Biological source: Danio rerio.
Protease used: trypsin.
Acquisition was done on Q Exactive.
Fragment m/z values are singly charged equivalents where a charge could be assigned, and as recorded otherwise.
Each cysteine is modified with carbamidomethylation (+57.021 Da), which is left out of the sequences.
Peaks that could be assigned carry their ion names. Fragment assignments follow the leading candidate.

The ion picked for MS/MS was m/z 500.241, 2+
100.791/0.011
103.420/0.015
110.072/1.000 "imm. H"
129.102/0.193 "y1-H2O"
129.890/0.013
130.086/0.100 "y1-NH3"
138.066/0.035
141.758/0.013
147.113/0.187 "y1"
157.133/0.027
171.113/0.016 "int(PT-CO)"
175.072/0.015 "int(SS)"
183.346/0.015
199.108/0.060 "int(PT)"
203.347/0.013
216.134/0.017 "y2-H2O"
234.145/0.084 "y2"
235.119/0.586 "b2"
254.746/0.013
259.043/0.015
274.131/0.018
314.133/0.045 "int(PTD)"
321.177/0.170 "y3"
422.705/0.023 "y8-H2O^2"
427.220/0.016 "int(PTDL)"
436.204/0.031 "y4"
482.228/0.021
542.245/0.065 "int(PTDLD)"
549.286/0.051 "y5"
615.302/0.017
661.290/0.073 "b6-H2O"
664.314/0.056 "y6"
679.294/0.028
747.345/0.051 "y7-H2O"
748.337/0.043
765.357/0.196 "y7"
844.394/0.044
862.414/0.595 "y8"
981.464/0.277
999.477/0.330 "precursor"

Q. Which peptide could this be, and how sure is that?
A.
1) HPTDLDSSK | 0.99

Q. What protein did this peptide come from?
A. Creatine kinase U-type, mitochondrial (ckmt1, Q7ZUN7), residues 141 to 149 (shared; other genes: 1).